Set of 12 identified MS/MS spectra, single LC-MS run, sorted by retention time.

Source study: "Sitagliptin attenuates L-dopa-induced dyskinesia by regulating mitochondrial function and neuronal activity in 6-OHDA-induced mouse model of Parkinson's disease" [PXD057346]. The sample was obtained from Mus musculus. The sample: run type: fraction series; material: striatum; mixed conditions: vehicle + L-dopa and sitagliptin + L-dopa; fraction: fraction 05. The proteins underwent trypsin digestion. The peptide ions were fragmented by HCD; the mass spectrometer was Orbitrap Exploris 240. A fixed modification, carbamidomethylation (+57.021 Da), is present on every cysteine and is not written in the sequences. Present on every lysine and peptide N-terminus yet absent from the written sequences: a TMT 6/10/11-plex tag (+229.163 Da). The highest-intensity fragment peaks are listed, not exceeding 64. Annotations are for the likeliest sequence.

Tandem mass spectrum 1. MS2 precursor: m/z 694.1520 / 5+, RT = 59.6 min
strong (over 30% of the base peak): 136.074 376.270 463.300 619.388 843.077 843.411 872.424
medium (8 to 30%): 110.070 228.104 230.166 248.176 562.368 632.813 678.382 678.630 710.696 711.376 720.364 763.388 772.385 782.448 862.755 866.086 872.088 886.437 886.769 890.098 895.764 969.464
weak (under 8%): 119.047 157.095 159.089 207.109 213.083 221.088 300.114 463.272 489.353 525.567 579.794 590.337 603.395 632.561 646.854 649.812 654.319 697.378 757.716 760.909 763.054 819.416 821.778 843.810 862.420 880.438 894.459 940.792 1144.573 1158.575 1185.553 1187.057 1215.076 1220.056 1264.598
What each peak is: y1 376.270; y2 463.300; y3 562.368; y4 619.388; y5 782.448; b4 720.364; b7(2+) 646.854; b8(2+) 711.376; b9(2+) 760.909; b15(3+) 772.385; b17(3+) 843.077; b18(3+) 872.088; b19(3+) 895.764; int. GV 157.095; int. PD 213.083; int. YG 221.088; int. PDS 300.114; imm(H) 110.070; imm(Y) 136.074; imm(W) 159.089; whole tag 230.166; b17(3+) iso1 843.411; b18(3+) iso1 872.424
Suggested sequence: FVEDTKNEVHEREGWPDSAYGVSK
Confidence: 0.99
Could also be: -
Modifications: only the fixed ones; Elemental formula: C146[13C]12H239N36[15N]3O48; Error: -15.5 ppm; Protein match: Carbonyl reductase [NADPH] 3 (Cbr3, Q8K354); Species: Mus musculus; Order taken from the database: F1-D4, T5-N7, H10-W15, P16-D17

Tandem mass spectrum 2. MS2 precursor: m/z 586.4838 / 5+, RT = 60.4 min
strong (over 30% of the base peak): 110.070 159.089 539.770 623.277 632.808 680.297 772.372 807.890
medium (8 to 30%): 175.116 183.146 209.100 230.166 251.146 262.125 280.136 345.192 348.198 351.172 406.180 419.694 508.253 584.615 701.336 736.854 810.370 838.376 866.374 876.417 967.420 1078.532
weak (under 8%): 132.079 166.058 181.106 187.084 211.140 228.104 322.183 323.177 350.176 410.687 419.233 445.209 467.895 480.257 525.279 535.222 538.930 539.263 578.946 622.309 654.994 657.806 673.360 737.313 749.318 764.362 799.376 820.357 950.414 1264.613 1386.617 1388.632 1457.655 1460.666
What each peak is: y1 175.116; y3 406.180; y4 535.222; y7 1078.532; y7(2+) 539.770; y8 1264.613; y8(2+) 632.808; y9(2+) 701.336; y9(3+) 467.895; y10(2+) 736.854; y11(2+) 772.372; y12(2+) 807.890; y12(3+) 538.930; y13(2+) 876.417; y13(3+) 584.615; y14(3+) 622.309; b1 345.192; b2 508.253; b3 623.277; b4 680.297; b5 866.374; b6 967.420; b9(2+) 657.806; b12(2+) 764.362; y12-NH3(2+) 799.376; a2 480.257; a5 838.376; int. HA-CO 181.106; int. PL-CO 183.146; int. HA 209.100; int. PL 211.140; int. LH 251.146; int. HAA 280.136; int. LHA 322.183; int. PLH 348.198; int. HAAA 351.172; int. PLHA 419.233; int. GKEE 673.360; imm(H) 110.070; imm(W) 159.089; whole tag 230.166; y12(3+) iso1 539.263
Suggested sequence: DYDGWTPLHAAAHWGKEEACR
Confidence: 0.99
Could also be: -
Modifications: only the fixed ones; Elemental formula: C125[13C]8H192N34[15N]2O37S; Error: -12.0 ppm; Protein match: Protein phosphatase 1 regulatory subunit 12A (Ppp1r12a, Q9DBR7); Species: Mus musculus; Order taken from the database: G15-E17, A19-C20

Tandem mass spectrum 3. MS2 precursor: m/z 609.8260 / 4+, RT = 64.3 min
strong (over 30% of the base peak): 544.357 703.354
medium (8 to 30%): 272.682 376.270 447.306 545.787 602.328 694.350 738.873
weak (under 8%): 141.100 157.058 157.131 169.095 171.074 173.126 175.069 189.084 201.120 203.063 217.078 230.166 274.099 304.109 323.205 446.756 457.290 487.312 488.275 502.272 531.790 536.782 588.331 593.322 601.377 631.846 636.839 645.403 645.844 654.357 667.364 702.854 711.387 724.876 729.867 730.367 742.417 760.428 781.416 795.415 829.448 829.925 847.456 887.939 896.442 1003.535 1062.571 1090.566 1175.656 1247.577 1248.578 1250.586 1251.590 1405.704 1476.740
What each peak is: y1 376.270; y2 447.306; y3 544.357; y3(2+) 272.682; y4 645.403; y4(2+) 323.205; y5 760.428; y6 847.456; b2 487.312; b7 1003.535; b7(2+) 502.272; b8 1090.566; b8(2+) 545.787; b9(2+) 602.328; b10(2+) 645.844; b11 1405.704; b11(2+) 703.354; b12 1476.740; b12(2+) 738.873; b13(2+) 795.415; b15(2+) 896.442; y5-H2O 742.417; y6-H2O 829.448; b5-NH3 711.387; b8-H2O(2+) 536.782; b9-H2O(2+) 593.322; b10-H2O(2+) 636.839; b11-H2O(2+) 694.350; b12-H2O(2+) 729.867; b12-NH3(2+) 730.367; b14-H2O(2+) 829.925; a8 1062.571; int. PA-CO 141.100; int. PA 169.095; int. SL-CO 173.126; int. SD-CO 175.069; int. DT-CO 189.084; int. SL 201.120; int. SD 203.063; int. DT 217.078; int. SDA 274.099; int. SDT 304.109; whole tag 230.166
Suggested sequence: TRPGSFQSLSDALSDTPAK
Confidence: 0.99
Could also be: -
Modifications: only the fixed ones; Elemental formula: C100[13C]8H176N26[15N]2O35; Error: -12.8 ppm; Protein match: Spermatogenesis-defective protein 39 homolog (Vipas39, Q8BGQ1); Species: Mus musculus; Order taken from the database: T1-R2, P3-Q7

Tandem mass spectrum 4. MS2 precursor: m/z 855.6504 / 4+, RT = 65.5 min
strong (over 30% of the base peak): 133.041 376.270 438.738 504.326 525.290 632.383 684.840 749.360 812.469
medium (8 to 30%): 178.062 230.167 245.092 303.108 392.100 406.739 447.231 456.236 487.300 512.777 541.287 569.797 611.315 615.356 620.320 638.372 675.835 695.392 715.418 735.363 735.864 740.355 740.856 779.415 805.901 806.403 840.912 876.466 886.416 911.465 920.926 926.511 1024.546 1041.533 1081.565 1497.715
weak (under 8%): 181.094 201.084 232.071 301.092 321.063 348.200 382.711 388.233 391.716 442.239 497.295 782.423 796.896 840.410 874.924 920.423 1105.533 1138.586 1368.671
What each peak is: y1 376.270; y2 504.326; y3 632.383; y4 779.415; y5 876.466; y5(2+) 438.738; y7 1105.533; b2 388.233; b3 525.290; b4 638.372; b5 695.392; b5(2+) 348.200; b6 782.423; b6(2+) 391.716; b7 911.465; b7(2+) 456.236; b8 1024.546; b8(2+) 512.777; b9 1081.565; b9(2+) 541.287; b10 1138.586; b10(2+) 569.797; b11(2+) 620.320; b12 1368.671; b12(2+) 684.840; b13 1497.715; b13(2+) 749.360; b14(2+) 805.901; y2-NH3 487.300; y3-NH3 615.356; y4-CH4SO 715.418; y5-CH4SO 812.469; y5-CH4SO(2+) 406.739; y6-CH4SO 926.511; y7-CH4SO 1041.533; b6-H2O(2+) 382.711; b7-H2O(2+) 447.231; b11-H2O(2+) 611.315; b12-H2O(2+) 675.835; b13-H2O(2+) 740.355; b14-H2O(2+) 796.896; a3 497.295; int. AE 201.084; int. CA 232.071; int. PM(+15.99) 245.092; int. CAA 303.108; int. CC 321.063; int. CCA 392.100; imm(C(cam)) 133.041; whole tag 230.167; b13-H2O(2+) iso1 740.856; b14(2+) iso1 806.403
Suggested sequence: ASHLGSELGGTEELCCAAELDNPM(+15.99)QQK
Confidence: 0.99
Could also be: -
Modifications: oxidation on M24; Elemental formula: C135[13C]8H233N37[15N]2O51S3; Error: -14.1 ppm; Protein match: Phospholipid transfer protein C2CD2L (C2cd2l, Q80X80); Species: Mus musculus; Order taken from the database: A1-S2, C15-L20, D21-N22

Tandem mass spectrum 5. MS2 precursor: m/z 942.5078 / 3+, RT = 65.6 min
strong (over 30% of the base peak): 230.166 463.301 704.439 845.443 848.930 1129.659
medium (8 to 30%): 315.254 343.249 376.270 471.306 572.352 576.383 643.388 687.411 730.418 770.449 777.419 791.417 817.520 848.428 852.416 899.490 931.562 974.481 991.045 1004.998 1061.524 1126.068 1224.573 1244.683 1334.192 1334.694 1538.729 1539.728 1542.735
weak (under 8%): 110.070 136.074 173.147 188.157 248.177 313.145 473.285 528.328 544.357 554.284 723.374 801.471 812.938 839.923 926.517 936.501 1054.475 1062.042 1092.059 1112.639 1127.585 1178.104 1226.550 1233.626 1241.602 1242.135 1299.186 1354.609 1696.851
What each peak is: y1 376.270; y2 463.301; y3 576.383; y4 704.439; y5 817.520; y6 931.562; y8 1129.659; y9 1244.683; y10(2+) 801.471; y12(2+) 926.517; y13(2+) 991.045; y15(2+) 1092.059; y16(2+) 1127.585; y17(2+) 1178.104; y18(2+) 1242.135; b1 343.249; b2 471.306; b3 572.352; b4 643.388; b5 730.418; b6 845.443; b7 974.481; b8 1061.524; b9 1224.573; b10(2+) 791.417; b11 1696.851; b11(2+) 848.930; b14(2+) 1004.998; y4-NH3 687.411; y8-NH3 1112.639; y18-NH3(2+) 1233.626; b11-H2O(2+) 839.923; a1 315.254; a3 544.357; parent-H2O(3+) 936.501; int. PTN 313.145; int. KD 473.285; int. PTNIQ 554.284; int. SYKD 723.374; imm(Y) 136.074; whole tag 230.166
Suggested sequence: LQTASDESYKDPTNIQLSK
Confidence: 0.99
Could also be: -
Modifications: only the fixed ones; Elemental formula: C115[13C]12H208N27[15N]3O41; Error: -14.5 ppm; Protein match: Spectrin alpha chain, non-erythrocytic 1 (Sptan1, A3KGU9); Species: Mus musculus; Order taken from the database: P12-T13

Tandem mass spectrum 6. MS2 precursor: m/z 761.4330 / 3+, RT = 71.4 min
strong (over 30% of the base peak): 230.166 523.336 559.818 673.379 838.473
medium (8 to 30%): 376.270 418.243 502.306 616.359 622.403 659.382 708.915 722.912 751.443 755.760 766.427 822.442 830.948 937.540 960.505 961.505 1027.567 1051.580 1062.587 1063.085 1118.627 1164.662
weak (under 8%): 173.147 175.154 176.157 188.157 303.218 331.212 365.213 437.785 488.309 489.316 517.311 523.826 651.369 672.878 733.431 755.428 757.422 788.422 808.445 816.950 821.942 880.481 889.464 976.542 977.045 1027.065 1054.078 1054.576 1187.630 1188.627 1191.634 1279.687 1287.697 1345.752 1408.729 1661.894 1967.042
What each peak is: y1 376.270; y2 523.336; y3 622.403; y4 751.443; y5 838.473; y6 937.540; y7 1051.580; y8 1164.662; y9 1279.687; y10 1408.729; y13(2+) 976.542; y13(3+) 651.369; b1 331.212; b2 418.243; b3 517.311; b4(2+) 437.785; b5(2+) 502.306; b6 1118.627; b6(2+) 559.818; b7(2+) 616.359; b8 1345.752; b8(2+) 673.379; b9(2+) 722.912; b10(2+) 766.427; b11(2+) 830.948; b12(2+) 880.481; y4-H2O 733.431; b10-H2O(2+) 757.422; b11-H2O(2+) 821.942; b11-NH3(2+) 822.442; a1 303.218; a3 489.316; parent-H2O(3+) 755.428; parent-NH3(3+) 755.760; whole tag 230.166; y13(2+) iso1 977.045
Suggested sequence: TSVKEDLNVSEVFK
Confidence: 0.99
Could also be: -
Modifications: only the fixed ones; Elemental formula: C94[13C]12H175N20[15N]3O31; Error: -16.0 ppm; Protein match: Ras-related protein Rab-23 (Rab23, P35288); Species: Mus musculus; Order taken from the database: none

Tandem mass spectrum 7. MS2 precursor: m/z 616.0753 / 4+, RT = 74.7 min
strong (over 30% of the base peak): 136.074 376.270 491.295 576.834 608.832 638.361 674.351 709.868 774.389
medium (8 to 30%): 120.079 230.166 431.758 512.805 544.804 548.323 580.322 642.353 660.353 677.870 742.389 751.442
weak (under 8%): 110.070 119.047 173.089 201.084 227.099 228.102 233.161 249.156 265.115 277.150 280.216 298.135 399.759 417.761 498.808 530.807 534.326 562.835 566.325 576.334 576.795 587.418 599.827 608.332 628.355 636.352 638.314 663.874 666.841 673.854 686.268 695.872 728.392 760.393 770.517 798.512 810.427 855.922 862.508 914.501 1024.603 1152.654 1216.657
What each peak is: y1 376.270; y2 491.295; y3 638.361; y4 751.442; y5 914.501; b1 587.418; b4 862.508; b4(2+) 431.758; b6(2+) 544.804; b7(2+) 580.322; b8 1216.657; b8(2+) 608.832; b9(2+) 674.351; b10(2+) 709.868; b11(2+) 774.389; b12(2+) 855.922; b4-CH4SO 798.512; b6-CH4SO 1024.603; b8-CH4SO 1152.654; b8-H2O(2+) 599.827; int. EA-CO 173.089; int. EA 201.084; int. PE 227.099; int. YL-CO 249.156; int. YL 277.150; int. APE 298.135; imm(F) 120.079; imm(Y) 136.074; whole tag 230.166
Suggested sequence: KM(+15.99)GAPEAGMAEYLFDK
Confidence: 0.99
Could also be: -
Modifications: oxidation on M2; Elemental formula: C102[13C]12H180N21[15N]3O31S2; Error: -11.4 ppm; Protein match: Ferritin heavy chain (Fth1, P09528); Species: Mus musculus; Order taken from the database: M2-A4, P5-E6

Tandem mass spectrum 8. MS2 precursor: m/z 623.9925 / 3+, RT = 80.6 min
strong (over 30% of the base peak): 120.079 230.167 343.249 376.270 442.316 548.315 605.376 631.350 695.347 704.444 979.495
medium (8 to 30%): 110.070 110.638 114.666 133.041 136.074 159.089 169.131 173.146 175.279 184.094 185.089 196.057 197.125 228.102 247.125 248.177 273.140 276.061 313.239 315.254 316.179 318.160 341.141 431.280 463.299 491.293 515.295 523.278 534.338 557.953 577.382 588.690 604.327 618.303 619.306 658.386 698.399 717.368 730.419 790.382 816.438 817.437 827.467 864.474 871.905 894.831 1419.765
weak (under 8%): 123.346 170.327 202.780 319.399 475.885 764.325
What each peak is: y1 376.270; y2 491.293; y3 548.315; y4 695.347; b1 343.249; b2 442.316; b3 605.376; b4 704.444; b5 864.474; b6 979.495; y4-CH4SO 631.350; y5-CH4SO 730.419; y6-CH4SO 827.467; a1 315.254; a3 577.382; int. PV-CO 169.131; int. PV 197.125; int. CD 276.061; imm(C(cam)) 133.041; imm(Y) 136.074; whole tag 230.167
Suggested sequence: LVYVCDPVM(+15.99)GDK
Confidence: 0.99
Could also be: -
Modifications: oxidation on M9; Elemental formula: C77[13C]8H138N16[15N]2O24S2; Error: -12.0 ppm; Protein match: Pyridoxal kinase (Pdxk, Q8K183); Species: Mus musculus; Order taken from the database: P7-V8

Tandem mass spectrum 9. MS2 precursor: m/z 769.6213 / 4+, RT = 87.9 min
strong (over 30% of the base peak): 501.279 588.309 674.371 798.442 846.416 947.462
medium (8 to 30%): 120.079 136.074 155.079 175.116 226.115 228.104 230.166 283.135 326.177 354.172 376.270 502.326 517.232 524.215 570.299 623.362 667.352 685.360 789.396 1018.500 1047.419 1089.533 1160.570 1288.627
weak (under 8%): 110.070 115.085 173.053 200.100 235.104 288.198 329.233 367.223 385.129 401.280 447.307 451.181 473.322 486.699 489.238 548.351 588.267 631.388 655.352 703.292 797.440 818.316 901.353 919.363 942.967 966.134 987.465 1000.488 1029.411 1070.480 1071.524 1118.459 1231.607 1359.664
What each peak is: y1 175.116; y2 288.198; y3 401.280; y4 502.326; y6 674.371; y7 789.396; y8 846.416; y9 947.462; y10 1018.500; y11 1089.533; y12 1160.570; y13 1231.607; y14 1288.627; y15 1359.664; b1 329.233; b3 501.279; b4 588.309; b5 685.360; b6 798.442; y10-H2O 1000.488; y11-H2O 1071.524; b4-H2O 570.299; b5-H2O 667.352; int. PG 155.079; int. GD 173.053; int. AGA 200.100; int. PGA 226.115; int. AY 235.104; int. PGAG 283.135; int. PGAGA 354.172; int. PGAGAY 517.232; imm(Y) 136.074; whole tag 230.166
Suggested sequence: VGDSPIPGAGAYADDTAGAAAATGDGDTLLR
Confidence: 0.99
Could also be: -
Modifications: only the fixed ones; Elemental formula: C127[13C]4H208N35[15N]O49; Error: -14.1 ppm; Protein match: N(4)-(beta-N-acetylglucosaminyl)-L-asparaginase (Aga, Q64191); Species: Mus musculus; Order taken from the database: G2-D3, P7-T16, G26-D27

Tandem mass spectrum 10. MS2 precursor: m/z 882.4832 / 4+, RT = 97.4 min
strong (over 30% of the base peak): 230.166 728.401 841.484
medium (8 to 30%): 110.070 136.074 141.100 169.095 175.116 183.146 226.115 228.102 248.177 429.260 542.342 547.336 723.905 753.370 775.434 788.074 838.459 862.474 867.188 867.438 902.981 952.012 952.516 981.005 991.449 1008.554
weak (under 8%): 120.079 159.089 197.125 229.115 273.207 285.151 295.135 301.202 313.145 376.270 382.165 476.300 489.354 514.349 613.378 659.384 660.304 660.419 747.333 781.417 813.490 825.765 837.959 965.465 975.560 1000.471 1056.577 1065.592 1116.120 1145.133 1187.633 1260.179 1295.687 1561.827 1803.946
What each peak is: y1 175.116; y6 775.434; y9(2+) 659.384; y10(2+) 723.905; y11 1561.827; y11(2+) 781.417; y12(2+) 837.959; y13 1803.946; y14(2+) 952.012; y15(2+) 1008.554; y19(2+) 1187.633; b1 301.202; b2 429.260; b3 542.342; b4 613.378; b5 728.401; b6 841.484; y16-NH3(2+) 1056.577; a1 273.207; a3 514.349; a6 813.490; int. PA-CO 141.100; int. PA 169.095; int. PAG 226.115; int. DL 229.115; int. PAGS 313.145; imm(Y) 136.074; whole tag 230.166; y12(2+) iso1 838.459; y14(2+) iso1 952.516
Suggested sequence: AQIADLPAGSSGTILVELDEGQKPYLVQR
Confidence: 0.99
Could also be: -
Modifications: only the fixed ones; Elemental formula: C151[13C]8H262N38[15N]2O49; Error: -11.7 ppm; Protein match: B-TFIID TATA-box binding protein associated factor 1 (Btaf1, E9QAE3); Species: Mus musculus; Order taken from the database: P7-S10, S11-I14, G21-K23, P24-Q28

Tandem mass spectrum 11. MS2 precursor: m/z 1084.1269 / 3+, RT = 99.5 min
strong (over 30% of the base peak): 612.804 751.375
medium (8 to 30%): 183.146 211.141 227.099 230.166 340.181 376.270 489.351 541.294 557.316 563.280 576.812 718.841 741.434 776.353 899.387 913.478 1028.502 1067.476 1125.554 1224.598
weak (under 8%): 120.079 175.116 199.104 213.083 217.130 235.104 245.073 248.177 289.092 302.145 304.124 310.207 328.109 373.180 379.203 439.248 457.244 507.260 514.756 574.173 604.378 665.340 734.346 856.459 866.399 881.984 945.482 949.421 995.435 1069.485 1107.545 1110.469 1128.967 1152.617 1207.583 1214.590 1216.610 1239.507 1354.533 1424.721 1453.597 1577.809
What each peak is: y1 175.116; y3 379.203; y5 507.260; y7 751.375; y8 866.399; y9 995.435; y10 1110.469; y11 1239.507; y12 1354.533; y13 1453.597; b9 1224.598; b9(2+) 612.804; b11(2+) 718.841; b12(2+) 776.353; b14(2+) 899.387; y7-NH3 734.346; b3-NH3 557.316; b7-NH3 945.482; b9-NH3 1207.583; int. DP 213.083; int. FS 235.104; int. DE 245.073; int. PFG 302.145; int. DPD 328.109; int. PFGA 373.180; int. PDDMD 574.173; imm(F) 120.079; whole tag 230.166
Suggested sequence: STRPFSGFDPDDMDVDEDEDPFGAFGR
Confidence: 0.90
Could also be: -
Modifications: only the fixed ones; Elemental formula: C138[13C]4H201N34[15N]O51S; Error: -13.8 ppm; Protein match: DnaJ homolog subfamily B member 5 (Dnajb5, O89114); Species: Mus musculus; Order taken from the database: S1-D9, P10-D11, M13-D14, P21-F22, G23-A24, F25-G26

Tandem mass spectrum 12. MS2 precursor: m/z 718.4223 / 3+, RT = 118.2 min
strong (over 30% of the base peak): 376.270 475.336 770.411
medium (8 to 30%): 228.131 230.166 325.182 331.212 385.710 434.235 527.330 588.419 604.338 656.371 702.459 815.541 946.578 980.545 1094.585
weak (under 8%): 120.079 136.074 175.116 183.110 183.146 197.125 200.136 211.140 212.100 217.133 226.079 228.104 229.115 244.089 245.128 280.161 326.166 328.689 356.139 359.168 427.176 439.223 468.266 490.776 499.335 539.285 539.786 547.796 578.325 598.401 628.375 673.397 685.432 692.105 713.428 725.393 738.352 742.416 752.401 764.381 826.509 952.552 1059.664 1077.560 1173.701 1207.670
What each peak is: y1 376.270; y2 475.336; y3 588.419; y4 702.459; y5 815.541; y6 946.578; y7 1059.664; y8 1173.701; b1 331.212; b3 527.330; b4 656.371; b5 770.411; b7 980.545; b8 1094.585; b9 1207.670; y4-NH3 685.432; b5-H2O 752.401; b8-NH3 1077.560; a3 499.335; a4 628.375; a5 742.416; a7 952.552; int. PL-CO 183.146; int. PV 197.125; int. LN-CO 200.136; int. PL 211.140; int. NP 212.100; int. IM-CO 217.133; int. EN-H2O 226.079; int. LN 228.131; int. VE 229.115; int. EN 244.089; int. IM 245.128; int. NPL 325.182; int. PVE 326.166; int. NIM 359.168; int. NPLN 439.223; whole tag 230.166
Suggested sequence: TPVENPLNIMLNIVK
Confidence: 0.99
Could also be: -
Modifications: only the fixed ones; Elemental formula: C92[13C]8H171N21[15N]2O26S; Error: -11.4 ppm; Protein match: Pre-mRNA cleavage complex 2 protein Pcf11 (Pcf11, G3X9Z4); Species: Mus musculus; Order taken from the database: P2-V3, P6-L7